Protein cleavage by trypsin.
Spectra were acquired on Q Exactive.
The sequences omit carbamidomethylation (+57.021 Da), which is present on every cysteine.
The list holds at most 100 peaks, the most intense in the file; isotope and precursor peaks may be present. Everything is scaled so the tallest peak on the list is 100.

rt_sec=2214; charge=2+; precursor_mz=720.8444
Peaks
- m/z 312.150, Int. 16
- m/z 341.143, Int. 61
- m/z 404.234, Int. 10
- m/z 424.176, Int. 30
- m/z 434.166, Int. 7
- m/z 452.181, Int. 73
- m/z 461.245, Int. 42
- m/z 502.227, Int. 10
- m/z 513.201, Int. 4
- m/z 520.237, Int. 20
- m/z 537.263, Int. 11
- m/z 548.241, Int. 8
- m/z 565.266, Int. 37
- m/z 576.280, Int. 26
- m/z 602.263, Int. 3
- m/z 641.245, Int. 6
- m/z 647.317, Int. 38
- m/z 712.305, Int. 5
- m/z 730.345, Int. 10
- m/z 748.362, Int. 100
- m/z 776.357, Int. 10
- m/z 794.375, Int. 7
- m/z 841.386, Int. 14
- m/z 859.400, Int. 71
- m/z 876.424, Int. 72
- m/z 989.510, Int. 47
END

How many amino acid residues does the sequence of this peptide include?
Its length is 13 residues.

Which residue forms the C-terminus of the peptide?
The residue is lysine (K).

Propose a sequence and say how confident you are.
(-17.03)-QPDQLQTADGWAK, 99%

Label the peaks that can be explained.
y3 (404.234), y5 (576.280), y6 (647.317), y7 (748.362), y8 (876.424), y9 (989.510), b4 (452.181), b5 (565.266), b7 (794.375), y8-17 (859.400), b4-18 (434.166), b5-17 (548.241), b7-18 (776.357)

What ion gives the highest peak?
That's y7 at m/z 748.362, in other words the last 7 residues (TADGWAK), charge 1+.

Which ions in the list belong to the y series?
y3, y5, y6, y7, y8 and y9.

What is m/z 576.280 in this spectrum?
m/z 576.280 is y5: the last 5 residues (DGWAK), charge 1+.